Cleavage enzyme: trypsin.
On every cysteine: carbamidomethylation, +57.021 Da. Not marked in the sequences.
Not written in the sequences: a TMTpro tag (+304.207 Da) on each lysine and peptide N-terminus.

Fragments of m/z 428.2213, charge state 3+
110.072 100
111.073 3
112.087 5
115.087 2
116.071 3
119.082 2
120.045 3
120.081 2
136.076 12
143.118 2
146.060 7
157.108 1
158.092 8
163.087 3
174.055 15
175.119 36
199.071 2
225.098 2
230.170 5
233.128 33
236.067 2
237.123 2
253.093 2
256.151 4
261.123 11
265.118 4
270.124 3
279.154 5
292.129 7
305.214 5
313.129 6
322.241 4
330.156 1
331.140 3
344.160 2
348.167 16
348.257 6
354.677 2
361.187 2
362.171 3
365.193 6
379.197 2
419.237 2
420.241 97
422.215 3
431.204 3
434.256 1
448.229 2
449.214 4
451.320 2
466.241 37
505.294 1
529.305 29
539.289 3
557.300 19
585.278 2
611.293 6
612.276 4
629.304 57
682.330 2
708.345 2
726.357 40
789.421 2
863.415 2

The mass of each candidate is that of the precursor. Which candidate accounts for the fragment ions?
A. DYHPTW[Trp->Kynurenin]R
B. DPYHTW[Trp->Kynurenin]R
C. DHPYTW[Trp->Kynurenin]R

Answer: C, DHPYTW[Trp->Kynurenin]R. Matched ions (b and y): 5 for A, 5 for B and 9 for C.

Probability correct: 0.90
Peak annotations:
imm. H	110.072
imm. R-NH3	112.087
imm. Y	136.076
y1-H2O	157.108
y1-NH3	158.092
y1	175.119
int. PY-CO	233.128
int. YT-CO	237.123
int. PY	261.123
int. YT	265.118
b2++	279.154
int. TW[Trp->Kynurenin]	292.129
cleaved tag	305.214
int. PYT-H2O	344.160
y2-NH3	348.167
y5-H2O++	354.677
int. PYT	362.171
y2	365.193
b1	420.241
parent-H2O+++	422.215
y3-H2O	448.229
y3-NH3	449.214
y3	466.241
a2	529.305
b2-H2O	539.289
b2	557.300
y4-H2O	611.293
y4-NH3	612.276
y4	629.304
y5-H2O	708.345
y5	726.357
y6	863.415